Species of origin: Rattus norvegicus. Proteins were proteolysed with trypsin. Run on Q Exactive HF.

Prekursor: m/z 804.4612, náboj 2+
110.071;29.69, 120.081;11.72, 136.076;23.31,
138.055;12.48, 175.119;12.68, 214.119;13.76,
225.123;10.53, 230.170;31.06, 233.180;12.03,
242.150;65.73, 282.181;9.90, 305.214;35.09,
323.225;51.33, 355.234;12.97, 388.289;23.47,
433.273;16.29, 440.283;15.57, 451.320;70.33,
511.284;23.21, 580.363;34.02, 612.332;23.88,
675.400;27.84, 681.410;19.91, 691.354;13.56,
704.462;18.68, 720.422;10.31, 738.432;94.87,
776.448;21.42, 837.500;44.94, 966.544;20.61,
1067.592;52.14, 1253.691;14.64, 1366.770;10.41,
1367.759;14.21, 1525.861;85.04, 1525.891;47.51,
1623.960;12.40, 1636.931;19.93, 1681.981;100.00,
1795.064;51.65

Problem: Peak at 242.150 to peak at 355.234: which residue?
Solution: The spacing of 113.084 matches leucine or isoleucine (L/I), whose residue mass is 113.084.

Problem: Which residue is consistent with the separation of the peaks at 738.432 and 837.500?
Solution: The spacing comes out at 99.068. That corresponds to valine (V), residue mass 99.068.

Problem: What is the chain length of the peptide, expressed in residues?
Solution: The peptide has 12 residues.

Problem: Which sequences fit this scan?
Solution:
* LQLSVTEVGTEK(tmtpro) (prob. 99%)

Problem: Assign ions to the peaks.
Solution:
  738.432 y4
  451.320 y1
  242.150 b2
  1067.592 y7
  837.500 y5
  305.214 whole tag
  580.363 y2
  966.544 y6
  681.410 y3
  1253.691 y9
  355.234 b3
  225.123 b2-NH3
  1366.770 y10
  720.422 y4-H2O